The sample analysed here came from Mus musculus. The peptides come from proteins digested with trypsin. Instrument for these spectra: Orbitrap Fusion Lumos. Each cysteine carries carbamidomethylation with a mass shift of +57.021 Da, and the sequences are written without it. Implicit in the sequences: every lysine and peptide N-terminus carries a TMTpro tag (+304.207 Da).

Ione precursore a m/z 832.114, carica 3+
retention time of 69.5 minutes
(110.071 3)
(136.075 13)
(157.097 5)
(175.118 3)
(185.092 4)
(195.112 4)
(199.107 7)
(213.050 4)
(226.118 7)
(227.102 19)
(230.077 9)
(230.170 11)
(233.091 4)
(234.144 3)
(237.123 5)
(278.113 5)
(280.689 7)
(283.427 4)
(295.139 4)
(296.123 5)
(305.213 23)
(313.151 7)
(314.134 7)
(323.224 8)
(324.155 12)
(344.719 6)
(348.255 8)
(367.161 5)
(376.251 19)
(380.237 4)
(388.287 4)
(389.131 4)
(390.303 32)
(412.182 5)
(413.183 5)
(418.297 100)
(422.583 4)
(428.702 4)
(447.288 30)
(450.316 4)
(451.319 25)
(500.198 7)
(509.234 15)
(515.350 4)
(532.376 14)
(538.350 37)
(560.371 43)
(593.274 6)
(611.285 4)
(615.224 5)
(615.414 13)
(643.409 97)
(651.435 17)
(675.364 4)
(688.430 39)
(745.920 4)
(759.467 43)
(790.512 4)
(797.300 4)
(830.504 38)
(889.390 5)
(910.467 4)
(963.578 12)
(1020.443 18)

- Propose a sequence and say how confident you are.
  AALQAAPESADDSPSQLSK - 99%

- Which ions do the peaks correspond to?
  759.467 (b5); 560.371 (b3); 688.430 (b4); 830.504 (b6); 538.350 (y2); 447.288 (b2); 451.319 (y1); 305.213 (whole tag); 376.251 (b1); 651.435 (y3); 532.376 (a3); 963.578 (y6); 348.255 (a1); 313.151 (int PSQ); 314.134 (int PES); 500.198 (int PESAD); 296.123 (int PES-H2O); 615.224 (int PESADD); 389.131 (int SADD); 295.139 (int PSQ-H2O)

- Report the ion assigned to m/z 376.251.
  The ion b1 gives the peak at m/z 376.251; it corresponds to the first residue (A), charge 1+.

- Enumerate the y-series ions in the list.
  y1, y2, y3 and y6.

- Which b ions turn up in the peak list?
  b1, b2, b3, b4, b5 and b6.